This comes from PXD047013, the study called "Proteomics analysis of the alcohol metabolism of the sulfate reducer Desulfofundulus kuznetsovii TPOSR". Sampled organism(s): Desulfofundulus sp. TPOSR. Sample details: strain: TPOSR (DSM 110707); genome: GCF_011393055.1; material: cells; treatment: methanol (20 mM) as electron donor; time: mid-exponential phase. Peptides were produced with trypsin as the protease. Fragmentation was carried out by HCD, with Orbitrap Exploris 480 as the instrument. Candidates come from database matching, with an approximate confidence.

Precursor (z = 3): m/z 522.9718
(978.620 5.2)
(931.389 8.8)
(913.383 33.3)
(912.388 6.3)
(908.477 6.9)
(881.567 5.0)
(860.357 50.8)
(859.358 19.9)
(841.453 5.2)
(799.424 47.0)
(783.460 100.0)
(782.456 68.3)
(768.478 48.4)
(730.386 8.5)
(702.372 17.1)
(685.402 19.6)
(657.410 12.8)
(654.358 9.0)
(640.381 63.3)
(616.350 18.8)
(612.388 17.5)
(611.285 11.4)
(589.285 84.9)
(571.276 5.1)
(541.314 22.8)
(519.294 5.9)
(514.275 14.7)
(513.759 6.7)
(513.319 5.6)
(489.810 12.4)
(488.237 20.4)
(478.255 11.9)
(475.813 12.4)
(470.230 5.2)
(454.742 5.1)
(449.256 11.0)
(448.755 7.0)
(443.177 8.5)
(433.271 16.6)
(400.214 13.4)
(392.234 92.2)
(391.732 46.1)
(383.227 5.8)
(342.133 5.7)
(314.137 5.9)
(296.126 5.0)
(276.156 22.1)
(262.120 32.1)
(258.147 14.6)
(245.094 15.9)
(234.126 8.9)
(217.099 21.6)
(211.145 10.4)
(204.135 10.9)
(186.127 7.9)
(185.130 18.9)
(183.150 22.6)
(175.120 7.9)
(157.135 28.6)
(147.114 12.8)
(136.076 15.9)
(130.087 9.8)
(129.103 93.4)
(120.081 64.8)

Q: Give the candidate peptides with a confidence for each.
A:
1) GERVVVKPLPSEEK (confident, 99%)

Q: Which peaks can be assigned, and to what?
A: 129.103 y1-H2O, 130.087 y1-NH3, 147.114 y1, 258.147 y2-H2O, 276.156 y2, 296.126 PSE-H2O internal, 314.137 PSE internal, 400.214 y7++, 433.271 b8++, 443.177 PSEE internal, 489.810 b9++, 513.319 a5, 541.314 b5, 571.276 y5-H2O, 589.285 y5, 612.388 a6, 640.381 b6, 702.372 y6, 768.478 b7, 799.424 y7, 978.620 b9